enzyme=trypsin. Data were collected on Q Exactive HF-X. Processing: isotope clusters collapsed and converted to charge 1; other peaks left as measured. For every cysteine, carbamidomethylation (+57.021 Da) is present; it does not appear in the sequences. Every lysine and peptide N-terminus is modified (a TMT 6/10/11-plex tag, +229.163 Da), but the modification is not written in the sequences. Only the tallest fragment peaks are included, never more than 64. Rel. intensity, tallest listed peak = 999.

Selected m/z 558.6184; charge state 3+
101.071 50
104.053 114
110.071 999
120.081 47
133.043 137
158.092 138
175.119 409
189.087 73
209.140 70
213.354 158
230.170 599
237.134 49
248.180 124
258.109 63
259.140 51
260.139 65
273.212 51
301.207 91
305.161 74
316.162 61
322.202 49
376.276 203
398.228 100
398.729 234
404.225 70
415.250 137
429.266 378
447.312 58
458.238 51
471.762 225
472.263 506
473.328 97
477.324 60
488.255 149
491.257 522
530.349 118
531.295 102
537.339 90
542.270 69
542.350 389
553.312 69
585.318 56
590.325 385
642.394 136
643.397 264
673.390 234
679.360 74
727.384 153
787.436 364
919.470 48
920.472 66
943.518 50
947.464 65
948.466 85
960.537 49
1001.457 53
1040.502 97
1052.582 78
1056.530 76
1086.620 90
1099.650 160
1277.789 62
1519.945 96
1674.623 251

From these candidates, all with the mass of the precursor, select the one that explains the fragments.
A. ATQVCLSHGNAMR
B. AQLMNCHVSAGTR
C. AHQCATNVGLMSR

B, AQLMNCHVSAGTR.

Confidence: near certain
Peak annotations: Imm-Q at 101.071; Imm-M at 104.053; Imm-H at 110.071; Imm-C(cam) at 133.043; y1-NH3 at 158.092; y1 at 175.119; int. HV-CO at 209.140; whole tag at 230.170; int. HV at 237.134; y2-NH3 at 259.140; a1 at 273.212; b1 at 301.207; y3-NH3 at 316.162; y4 at 404.225; b2 at 429.266; y5 at 491.257; b3 at 542.350; y6 at 590.325; b4 at 673.390; y7 at 727.384; b5 at 787.436; a6 at 919.470; b6 at 947.464; y9 at 1001.457